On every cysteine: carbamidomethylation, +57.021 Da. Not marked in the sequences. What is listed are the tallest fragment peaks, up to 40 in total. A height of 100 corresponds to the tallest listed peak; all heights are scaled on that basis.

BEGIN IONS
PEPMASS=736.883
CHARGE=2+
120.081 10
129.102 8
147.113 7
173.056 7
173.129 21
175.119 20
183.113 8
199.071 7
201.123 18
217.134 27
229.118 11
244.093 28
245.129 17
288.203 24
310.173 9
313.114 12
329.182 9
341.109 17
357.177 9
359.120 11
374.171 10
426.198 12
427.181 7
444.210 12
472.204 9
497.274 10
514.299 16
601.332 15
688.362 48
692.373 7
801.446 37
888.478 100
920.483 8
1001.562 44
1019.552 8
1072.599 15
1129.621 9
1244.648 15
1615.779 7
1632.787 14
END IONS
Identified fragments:
* 173.056 = int N[Deamidated]G
* 175.119 = y1
* 201.123 = a2
* 229.118 = b2
* 244.093 = int N[Deamidated]GA
* 288.203 = y2
* 329.182 = int GALS
* 357.177 = int N[Deamidated]GAL
* 359.120 = int DN[Deamidated]GA
* 444.210 = a5
* 472.204 = b5
* 497.274 = y4-NH3
* 514.299 = y4
* 601.332 = y5
* 688.362 = y6
* 801.446 = y7
* 888.478 = y8
* 1001.562 = y9
* 1072.599 = y10
* 1129.621 = y11
* 1244.648 = y12
Call: LDN[Deamidated]GALSLSSPEIR, 99%
Modifications: deamidation on N3; Elemental formula: C62H105N17O24; Intensity explained: 68%; Bond coverage: 11 of 13; Precursor neutral mass: 1471.751 Da; Order not fixed by the main ion series: L1-D2, P11-E12

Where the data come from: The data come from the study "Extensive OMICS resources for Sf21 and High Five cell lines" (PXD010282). Species in the dataset: Spodoptera frugiperda and Trichoplusia ni. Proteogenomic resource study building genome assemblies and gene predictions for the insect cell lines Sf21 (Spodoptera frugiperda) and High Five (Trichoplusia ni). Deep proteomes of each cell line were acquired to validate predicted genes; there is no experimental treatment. The sample: strain: Sf21; material: cells; extract: tryptic peptides, high pH reversed-phase prefractionated; method: MaxQuant Andromeda peak list, HCD FTMS. The proteins were cleaved with trypsin. Fragments with a clear isotope pattern were recalculated as singly charged ions.